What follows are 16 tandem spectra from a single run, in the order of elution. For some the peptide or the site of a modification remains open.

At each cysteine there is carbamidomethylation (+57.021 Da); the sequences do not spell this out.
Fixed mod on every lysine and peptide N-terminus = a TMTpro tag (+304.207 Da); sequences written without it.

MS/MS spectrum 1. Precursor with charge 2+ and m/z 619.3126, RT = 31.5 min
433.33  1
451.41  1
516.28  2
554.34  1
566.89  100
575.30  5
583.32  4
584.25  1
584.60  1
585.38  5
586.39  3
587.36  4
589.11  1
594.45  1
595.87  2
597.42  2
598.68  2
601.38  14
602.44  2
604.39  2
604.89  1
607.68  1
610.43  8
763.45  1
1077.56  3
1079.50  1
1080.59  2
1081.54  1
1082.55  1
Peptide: unidentified

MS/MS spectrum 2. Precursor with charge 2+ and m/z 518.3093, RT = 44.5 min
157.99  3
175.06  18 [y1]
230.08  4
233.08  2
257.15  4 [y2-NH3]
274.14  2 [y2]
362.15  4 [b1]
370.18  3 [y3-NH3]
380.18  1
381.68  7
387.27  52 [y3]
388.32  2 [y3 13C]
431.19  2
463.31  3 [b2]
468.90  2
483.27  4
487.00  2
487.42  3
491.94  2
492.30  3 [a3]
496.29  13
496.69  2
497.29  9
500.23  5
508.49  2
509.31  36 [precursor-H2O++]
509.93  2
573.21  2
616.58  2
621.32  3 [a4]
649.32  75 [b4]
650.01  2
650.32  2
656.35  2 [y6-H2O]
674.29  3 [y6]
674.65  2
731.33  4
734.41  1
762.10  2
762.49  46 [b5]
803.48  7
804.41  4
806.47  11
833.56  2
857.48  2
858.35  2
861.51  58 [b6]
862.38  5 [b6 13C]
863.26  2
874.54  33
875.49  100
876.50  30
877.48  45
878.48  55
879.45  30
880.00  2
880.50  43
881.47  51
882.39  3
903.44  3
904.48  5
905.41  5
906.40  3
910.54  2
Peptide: GTGELVR
Probability: 0.75

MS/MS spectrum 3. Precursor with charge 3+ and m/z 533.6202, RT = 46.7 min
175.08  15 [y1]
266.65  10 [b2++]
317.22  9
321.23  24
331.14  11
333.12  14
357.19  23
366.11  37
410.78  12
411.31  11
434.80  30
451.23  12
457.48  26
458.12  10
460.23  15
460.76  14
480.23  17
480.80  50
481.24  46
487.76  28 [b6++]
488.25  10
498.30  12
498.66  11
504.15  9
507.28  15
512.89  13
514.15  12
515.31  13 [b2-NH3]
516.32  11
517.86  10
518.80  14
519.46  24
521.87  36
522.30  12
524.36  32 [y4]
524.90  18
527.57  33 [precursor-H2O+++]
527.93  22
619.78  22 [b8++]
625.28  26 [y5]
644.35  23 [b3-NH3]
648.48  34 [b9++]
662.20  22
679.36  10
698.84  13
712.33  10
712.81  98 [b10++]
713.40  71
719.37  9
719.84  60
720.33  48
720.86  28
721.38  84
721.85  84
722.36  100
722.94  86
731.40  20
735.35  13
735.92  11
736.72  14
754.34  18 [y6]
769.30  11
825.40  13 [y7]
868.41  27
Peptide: ARELAETYGER
Probability: 0.98
Precursor mass error: +0.2 ppm; Source protein: Enoyl-CoA hydratase [isoleucine degradation] (KY5_7098, A0A291QKS7); Species: Streptomyces formicae

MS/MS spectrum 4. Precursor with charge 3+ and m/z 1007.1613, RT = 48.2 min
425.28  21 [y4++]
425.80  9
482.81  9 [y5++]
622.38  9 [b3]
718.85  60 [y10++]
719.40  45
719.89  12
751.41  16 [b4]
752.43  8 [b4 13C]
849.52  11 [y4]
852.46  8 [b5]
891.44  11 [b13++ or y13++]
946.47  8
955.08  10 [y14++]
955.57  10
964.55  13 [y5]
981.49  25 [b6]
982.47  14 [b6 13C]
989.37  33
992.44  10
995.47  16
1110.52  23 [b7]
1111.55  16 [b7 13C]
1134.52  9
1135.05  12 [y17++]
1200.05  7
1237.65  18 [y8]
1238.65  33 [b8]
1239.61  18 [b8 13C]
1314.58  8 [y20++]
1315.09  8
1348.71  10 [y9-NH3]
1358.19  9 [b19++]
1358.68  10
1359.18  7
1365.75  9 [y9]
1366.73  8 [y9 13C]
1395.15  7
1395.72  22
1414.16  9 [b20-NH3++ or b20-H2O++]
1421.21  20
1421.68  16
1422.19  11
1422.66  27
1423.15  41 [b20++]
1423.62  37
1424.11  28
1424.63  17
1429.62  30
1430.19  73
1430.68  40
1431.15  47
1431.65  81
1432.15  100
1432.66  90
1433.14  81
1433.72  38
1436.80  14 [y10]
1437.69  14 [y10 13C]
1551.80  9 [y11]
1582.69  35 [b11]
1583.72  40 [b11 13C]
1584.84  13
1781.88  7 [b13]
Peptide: STEETEEQTQDAQGSEDLKER picked at isotope +1
Probability: 0.90

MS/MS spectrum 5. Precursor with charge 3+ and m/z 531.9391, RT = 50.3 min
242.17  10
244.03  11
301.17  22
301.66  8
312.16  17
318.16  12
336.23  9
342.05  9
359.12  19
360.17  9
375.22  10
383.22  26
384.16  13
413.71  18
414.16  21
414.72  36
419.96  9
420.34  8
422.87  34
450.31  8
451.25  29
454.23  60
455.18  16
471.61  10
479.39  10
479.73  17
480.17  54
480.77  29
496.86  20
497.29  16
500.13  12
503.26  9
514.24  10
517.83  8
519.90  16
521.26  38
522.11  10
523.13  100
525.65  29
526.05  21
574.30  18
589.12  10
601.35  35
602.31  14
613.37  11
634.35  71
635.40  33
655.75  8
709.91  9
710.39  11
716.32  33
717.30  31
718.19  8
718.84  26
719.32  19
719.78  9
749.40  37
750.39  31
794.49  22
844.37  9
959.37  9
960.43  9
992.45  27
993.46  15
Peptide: unidentified

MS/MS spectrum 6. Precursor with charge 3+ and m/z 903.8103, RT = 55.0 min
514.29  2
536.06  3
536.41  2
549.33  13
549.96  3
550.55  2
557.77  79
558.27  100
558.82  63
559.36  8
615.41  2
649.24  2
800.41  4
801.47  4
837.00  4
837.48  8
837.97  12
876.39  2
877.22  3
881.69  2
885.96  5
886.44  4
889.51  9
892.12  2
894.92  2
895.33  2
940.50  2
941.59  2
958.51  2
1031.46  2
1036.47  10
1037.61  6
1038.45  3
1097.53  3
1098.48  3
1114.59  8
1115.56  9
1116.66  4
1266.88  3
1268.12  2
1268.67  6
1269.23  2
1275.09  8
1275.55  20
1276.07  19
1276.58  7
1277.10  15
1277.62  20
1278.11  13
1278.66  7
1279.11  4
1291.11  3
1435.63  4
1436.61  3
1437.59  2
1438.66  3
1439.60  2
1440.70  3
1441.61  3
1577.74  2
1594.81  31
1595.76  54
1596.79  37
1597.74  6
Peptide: unidentified

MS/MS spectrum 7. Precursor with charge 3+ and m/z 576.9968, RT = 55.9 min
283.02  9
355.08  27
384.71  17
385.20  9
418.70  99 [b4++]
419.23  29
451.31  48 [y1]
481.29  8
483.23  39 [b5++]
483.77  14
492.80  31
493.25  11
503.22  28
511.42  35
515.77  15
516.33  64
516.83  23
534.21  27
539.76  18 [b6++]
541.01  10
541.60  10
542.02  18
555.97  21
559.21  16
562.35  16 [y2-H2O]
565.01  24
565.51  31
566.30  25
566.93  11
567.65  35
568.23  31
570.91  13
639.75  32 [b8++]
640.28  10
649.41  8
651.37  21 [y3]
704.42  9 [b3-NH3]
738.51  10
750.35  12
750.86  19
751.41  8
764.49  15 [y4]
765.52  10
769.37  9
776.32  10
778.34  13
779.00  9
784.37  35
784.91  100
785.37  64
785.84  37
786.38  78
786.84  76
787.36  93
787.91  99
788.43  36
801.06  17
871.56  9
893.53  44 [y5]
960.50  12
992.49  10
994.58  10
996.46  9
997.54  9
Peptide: RPYDELAEK
Probability: 0.55

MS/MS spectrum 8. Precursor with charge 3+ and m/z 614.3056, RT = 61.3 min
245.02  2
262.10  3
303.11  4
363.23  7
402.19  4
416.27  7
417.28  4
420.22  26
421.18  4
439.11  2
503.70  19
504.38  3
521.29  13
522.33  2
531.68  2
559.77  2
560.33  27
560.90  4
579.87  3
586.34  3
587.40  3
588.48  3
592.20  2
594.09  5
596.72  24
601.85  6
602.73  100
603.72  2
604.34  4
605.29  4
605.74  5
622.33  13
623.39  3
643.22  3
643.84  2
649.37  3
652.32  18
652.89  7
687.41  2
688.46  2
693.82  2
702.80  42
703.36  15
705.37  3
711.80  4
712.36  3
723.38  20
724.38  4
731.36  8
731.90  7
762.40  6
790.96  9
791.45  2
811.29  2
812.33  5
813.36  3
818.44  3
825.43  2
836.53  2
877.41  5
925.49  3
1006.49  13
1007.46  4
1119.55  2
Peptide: no peptide assigned

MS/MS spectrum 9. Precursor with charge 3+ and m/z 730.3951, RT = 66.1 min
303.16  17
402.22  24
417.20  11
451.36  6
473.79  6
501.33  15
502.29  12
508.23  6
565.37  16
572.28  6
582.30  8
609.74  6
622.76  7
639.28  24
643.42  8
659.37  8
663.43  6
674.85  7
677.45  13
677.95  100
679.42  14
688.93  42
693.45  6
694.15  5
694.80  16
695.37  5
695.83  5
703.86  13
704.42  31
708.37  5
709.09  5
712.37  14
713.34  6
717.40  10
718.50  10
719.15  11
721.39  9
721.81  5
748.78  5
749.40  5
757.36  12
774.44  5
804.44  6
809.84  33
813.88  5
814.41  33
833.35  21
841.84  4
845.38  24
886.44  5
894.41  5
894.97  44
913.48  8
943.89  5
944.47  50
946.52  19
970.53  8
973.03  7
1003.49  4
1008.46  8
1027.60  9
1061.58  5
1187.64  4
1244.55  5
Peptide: unassigned

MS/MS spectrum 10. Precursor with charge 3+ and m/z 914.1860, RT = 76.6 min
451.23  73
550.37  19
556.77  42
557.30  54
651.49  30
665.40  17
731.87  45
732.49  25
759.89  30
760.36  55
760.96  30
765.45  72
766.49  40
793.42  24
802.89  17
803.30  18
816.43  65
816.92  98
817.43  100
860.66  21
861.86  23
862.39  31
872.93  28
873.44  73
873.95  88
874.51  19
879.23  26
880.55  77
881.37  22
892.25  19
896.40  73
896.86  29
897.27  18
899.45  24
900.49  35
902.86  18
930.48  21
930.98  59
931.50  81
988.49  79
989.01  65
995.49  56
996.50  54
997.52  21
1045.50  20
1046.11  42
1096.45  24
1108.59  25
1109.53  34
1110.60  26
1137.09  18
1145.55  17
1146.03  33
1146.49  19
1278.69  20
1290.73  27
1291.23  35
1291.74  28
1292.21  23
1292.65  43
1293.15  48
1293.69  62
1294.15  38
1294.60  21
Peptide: no peptide assigned

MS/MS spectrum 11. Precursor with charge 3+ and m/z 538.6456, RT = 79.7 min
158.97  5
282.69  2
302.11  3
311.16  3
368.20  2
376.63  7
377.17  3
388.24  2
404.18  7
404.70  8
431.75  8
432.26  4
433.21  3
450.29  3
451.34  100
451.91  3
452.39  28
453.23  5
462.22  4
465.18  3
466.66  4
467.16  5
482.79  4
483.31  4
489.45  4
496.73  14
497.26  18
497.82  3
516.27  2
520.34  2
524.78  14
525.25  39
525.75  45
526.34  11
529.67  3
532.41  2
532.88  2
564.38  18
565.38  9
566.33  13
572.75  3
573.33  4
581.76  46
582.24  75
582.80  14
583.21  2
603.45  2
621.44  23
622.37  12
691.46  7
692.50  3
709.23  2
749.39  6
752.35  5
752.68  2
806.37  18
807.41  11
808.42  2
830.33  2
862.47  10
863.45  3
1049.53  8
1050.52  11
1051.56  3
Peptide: unidentified

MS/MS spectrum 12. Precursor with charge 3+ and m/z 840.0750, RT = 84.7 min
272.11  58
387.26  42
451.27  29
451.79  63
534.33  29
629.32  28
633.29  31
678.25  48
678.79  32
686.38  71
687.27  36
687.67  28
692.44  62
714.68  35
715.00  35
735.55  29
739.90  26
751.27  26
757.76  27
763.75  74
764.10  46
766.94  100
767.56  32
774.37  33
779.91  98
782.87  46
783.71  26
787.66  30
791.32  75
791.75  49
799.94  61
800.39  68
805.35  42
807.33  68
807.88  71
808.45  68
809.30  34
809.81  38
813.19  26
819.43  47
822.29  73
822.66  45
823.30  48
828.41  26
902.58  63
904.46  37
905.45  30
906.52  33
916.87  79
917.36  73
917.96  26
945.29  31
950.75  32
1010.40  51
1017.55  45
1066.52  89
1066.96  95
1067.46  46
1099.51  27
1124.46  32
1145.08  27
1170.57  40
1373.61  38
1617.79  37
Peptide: unidentified

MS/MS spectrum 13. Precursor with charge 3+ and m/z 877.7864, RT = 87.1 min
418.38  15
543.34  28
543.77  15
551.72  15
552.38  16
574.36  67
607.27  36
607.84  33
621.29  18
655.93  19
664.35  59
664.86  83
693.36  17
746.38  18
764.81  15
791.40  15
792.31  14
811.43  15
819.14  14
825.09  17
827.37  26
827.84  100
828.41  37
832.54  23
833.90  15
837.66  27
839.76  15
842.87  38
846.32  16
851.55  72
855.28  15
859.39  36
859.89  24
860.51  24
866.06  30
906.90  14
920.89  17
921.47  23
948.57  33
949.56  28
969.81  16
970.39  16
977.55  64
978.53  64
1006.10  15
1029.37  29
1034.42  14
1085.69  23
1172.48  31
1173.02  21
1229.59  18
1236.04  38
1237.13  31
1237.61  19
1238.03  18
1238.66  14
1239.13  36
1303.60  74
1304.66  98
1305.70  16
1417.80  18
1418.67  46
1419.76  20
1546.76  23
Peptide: none found

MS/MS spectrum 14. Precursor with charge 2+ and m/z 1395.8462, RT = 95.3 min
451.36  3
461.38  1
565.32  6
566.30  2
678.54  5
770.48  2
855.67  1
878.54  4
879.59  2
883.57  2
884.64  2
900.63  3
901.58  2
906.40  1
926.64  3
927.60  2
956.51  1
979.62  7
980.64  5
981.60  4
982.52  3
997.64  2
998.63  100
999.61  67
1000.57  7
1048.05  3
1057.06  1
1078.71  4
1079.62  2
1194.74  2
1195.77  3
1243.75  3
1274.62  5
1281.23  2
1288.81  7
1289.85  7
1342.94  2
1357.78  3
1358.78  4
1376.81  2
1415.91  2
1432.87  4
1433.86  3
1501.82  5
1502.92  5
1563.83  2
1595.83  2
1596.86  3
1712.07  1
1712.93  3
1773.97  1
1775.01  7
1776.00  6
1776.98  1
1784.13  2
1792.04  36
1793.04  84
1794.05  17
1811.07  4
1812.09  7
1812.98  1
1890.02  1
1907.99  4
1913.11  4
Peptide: unknown

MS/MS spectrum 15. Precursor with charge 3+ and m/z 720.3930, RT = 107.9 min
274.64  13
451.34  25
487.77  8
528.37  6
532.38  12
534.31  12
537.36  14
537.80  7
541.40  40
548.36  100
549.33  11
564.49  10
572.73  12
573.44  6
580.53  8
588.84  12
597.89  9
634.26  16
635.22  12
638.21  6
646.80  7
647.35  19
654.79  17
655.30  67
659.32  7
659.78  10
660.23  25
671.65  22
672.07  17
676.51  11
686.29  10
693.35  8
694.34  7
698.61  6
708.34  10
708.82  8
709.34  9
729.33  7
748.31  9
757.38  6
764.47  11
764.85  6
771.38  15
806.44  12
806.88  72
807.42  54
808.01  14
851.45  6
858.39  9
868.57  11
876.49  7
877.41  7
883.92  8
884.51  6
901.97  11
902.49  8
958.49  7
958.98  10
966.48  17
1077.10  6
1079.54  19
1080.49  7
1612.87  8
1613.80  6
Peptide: no reliable match

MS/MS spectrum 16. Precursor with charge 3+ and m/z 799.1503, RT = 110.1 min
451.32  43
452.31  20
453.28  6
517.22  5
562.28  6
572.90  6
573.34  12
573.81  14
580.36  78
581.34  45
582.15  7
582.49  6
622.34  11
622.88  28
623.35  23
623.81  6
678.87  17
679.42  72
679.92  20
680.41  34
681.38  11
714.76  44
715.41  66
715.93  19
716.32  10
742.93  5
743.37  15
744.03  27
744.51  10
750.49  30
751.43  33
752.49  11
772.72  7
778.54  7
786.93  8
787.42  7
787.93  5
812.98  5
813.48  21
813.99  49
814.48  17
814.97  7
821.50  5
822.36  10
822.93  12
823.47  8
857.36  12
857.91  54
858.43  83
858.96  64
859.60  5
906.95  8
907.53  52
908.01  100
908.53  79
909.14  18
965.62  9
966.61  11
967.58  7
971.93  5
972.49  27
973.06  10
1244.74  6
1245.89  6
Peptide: none found

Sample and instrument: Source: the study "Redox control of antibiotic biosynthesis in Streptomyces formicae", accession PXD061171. Sampled organism(s): Streptomyces formicae. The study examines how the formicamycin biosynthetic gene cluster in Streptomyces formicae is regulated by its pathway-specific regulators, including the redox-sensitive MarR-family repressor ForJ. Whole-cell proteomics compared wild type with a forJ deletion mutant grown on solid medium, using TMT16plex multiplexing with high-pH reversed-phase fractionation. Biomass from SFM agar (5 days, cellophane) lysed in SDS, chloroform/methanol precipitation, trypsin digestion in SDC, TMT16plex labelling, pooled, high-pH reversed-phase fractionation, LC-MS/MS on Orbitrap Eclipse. Recorded for this sample: material: whole-cell biomass; medium: SFM agar; time: 5 days growth. The peptides result from digestion with trypsin. MS instrument: Orbitrap Eclipse | fragmentation: CID. Fragments were measured at unit resolution, so match them within 0.5 m/z.